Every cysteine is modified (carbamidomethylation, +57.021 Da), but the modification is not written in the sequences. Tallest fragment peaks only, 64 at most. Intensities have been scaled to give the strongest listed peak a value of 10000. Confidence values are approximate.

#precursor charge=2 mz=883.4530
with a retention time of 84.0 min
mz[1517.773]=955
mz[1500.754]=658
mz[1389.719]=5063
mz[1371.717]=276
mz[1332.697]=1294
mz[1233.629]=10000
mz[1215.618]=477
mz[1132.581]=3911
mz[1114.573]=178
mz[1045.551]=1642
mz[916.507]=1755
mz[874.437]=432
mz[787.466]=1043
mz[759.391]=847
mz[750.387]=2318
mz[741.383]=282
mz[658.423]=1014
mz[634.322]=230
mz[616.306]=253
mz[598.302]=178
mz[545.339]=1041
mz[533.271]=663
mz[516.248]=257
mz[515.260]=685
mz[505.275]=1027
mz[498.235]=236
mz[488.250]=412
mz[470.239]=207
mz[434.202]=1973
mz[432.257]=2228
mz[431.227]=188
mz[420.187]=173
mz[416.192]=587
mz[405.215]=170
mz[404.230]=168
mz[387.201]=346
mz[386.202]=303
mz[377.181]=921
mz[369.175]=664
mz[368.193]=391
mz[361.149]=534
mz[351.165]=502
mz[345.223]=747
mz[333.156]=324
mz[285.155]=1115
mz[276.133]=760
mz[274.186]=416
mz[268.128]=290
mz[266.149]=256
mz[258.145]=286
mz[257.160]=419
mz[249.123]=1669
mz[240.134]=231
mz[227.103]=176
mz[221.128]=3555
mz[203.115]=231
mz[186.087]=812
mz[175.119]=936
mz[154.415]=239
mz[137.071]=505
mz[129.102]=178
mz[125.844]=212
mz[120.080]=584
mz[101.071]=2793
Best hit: TFQGVTSEEELLSAVR
Assignment confidence: 99%
Not ruled out: none close
Modified residues: none | Elemental formula: C76H124N20O28 | Precursor mass error: +1.2 ppm | Share of listed intensity explained: 90% | Cleavages seen: 14 of 15 | Precursor neutral mass: 1764.891 Da | Stretches of unproven order: T1-F2
Peak labels: 175.119: y1; 274.186: y2; 345.223: y3; 432.257: y4; 545.339: y5; 658.423: y6; 787.466: y7; 916.507: y8; 1045.551: y9; 1132.581: y10; 1233.629: y11; 1332.697: y12; 1389.719: y13; 1517.773: y14; 759.391: y14^2; 249.123: b2; 377.181: b3; 434.202: b4; 533.271: b5; 634.322: b6; 257.160: y2-NH3; 1114.573: y10-H2O; 1215.618: y11-H2O; 1371.717: y13-H2O; 1500.754: y14-NH3; 750.387: y14-H2O^2; 416.192: b4-H2O; 515.260: b5-H2O; 516.248: b5-NH3; 616.306: b6-H2O; 221.128: a2; 505.275: a5; 874.437: precursor-H2O^2; 186.087: internal QG; 240.134: internal GVT-H2O; 258.145: internal GVT; 276.133: internal FQ; 285.155: internal QGV; 333.156: internal FQG; 386.202: internal QGVT; 101.071: imm. Q; 120.080: imm. F

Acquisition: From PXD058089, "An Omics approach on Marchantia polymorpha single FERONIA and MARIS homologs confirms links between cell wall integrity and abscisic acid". Source organism: Marchantia polymorpha. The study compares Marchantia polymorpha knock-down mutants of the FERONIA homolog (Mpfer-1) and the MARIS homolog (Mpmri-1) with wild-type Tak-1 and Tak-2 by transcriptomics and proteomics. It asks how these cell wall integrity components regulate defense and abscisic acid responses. Cleavage enzyme: trypsin. Instrument: Q Exactive Plus, HCD.